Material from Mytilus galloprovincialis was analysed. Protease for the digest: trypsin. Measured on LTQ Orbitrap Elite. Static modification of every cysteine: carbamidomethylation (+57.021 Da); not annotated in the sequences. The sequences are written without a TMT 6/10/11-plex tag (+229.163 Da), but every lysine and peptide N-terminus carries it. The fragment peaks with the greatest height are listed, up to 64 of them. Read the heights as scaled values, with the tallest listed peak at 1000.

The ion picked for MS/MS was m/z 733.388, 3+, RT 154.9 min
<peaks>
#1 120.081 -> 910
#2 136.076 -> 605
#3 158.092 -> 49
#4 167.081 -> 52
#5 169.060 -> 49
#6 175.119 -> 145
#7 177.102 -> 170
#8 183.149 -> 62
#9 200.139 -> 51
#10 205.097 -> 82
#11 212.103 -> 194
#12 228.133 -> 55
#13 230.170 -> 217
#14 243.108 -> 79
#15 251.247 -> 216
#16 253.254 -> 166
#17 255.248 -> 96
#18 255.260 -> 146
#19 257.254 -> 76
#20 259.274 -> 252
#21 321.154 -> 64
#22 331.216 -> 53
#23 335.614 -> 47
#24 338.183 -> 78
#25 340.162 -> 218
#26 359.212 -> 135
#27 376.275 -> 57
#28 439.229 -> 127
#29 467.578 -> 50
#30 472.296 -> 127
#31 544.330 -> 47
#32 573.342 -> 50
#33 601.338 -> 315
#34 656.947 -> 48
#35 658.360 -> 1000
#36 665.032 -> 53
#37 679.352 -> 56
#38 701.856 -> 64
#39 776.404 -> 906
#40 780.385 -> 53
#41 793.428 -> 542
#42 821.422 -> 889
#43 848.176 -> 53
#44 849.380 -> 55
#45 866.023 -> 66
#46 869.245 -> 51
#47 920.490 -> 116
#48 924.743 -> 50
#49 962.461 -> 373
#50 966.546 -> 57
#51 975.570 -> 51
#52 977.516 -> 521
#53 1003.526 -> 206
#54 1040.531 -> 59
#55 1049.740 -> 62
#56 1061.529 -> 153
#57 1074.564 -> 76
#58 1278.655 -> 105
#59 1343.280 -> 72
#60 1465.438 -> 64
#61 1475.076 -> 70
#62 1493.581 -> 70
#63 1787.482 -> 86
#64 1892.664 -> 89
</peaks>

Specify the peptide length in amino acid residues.
17 residues.

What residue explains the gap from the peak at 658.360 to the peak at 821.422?
Delta = 163.062; match: tyrosine (Y) (residue mass 163.063).

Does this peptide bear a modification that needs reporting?
No, there is none to report.

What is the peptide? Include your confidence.
ELEGYVGFANLPNQVYR, probability 99%

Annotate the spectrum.
120.081 → imm F
136.076 → imm Y
158.092 → y1-NH3
175.119 → y1
177.102 → internal GF-CO
200.139 → internal NL-CO
205.097 → internal GF
212.103 → internal PN
228.133 → internal NL
230.170 → intact tag
243.108 → internal NQ
321.154 → y2-NH3
331.216 → a1
338.183 → y2
340.162 → internal PNQ
359.212 → b1
439.229 → internal NLPN
472.296 → b2
573.342 → a3
601.338 → b3
658.360 → b4
679.352 → y5
776.404 → y6
793.428 → a5
821.422 → b5
920.490 → b6
977.516 → b7
1003.526 → y8
1074.564 → y9
1278.655 → y11

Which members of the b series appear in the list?
b1, b2, b3, b4, b5, b6 and b7.